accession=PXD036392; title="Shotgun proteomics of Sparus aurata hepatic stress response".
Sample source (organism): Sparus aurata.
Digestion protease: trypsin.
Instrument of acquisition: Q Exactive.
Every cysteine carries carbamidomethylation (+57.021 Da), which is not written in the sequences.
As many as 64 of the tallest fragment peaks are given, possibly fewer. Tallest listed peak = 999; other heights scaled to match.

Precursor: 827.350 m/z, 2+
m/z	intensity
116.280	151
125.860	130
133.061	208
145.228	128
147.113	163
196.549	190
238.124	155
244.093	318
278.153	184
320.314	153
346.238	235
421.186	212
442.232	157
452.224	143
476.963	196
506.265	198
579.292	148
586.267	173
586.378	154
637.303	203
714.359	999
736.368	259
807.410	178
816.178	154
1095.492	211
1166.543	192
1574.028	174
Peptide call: DQDEACQAVMDIMK
Chance of being right: 0.99
Formula: C65H108N18O26S3 | Calculated monoisotopic mass: 1652.6844 Da | Share of listed intensity explained: 33% | Source protein: Trifunctional purine biosynthetic protein adenosine-3 (GART, A0A671XRT1) | Measured neutral mass: 1652.685 Da | Order not shown by the fragments: D1-Q2, D3-E4, C6-Q7, D11-I12
Peak annotations: [(147.113, "y1"), (244.093, "b2"), (278.153, "y2"), (506.265, "y4"), (637.303, "y5"), (736.368, "y6"), (807.410, "y7"), (1095.492, "y9"), (1166.543, "y10")]